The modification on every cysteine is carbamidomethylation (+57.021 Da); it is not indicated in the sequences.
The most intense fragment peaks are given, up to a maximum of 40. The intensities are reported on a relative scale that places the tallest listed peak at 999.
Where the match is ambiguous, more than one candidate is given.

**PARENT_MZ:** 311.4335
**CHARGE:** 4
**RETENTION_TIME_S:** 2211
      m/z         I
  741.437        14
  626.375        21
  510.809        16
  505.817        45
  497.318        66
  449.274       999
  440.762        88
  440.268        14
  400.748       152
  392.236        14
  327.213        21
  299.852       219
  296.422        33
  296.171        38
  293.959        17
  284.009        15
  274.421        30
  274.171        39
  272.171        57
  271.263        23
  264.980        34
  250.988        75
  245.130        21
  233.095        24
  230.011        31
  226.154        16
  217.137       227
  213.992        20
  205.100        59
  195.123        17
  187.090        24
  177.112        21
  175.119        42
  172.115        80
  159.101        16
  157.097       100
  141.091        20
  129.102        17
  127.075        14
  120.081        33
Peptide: TMIPFRPKPR, 99%
Modifications: none; Calculated mass: 1241.7067 Da; Precursor error: -1.4 ppm; Backbone bonds with an ion: 7 of 9
Explained peaks:
175.119  y1 +R
272.171  y2 +P
497.318  y4 +PK
327.213  y5(2+) +R
400.748  y6(2+) +F
449.274  y7(2+) +P
299.852  y7(3+)
505.817  y8(2+) +I
233.095  b2 +TM
392.236  y6-17(2+)
440.762  y7-17(2+)
205.100  a2
217.137  int MI-28
226.154  int PK
245.130  int MI
626.375  int PFRPK
120.081  Imm-F

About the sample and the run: The sample originates from Homo sapiens. Enzymatic digestion was performed using trypsin. These are HCD spectra.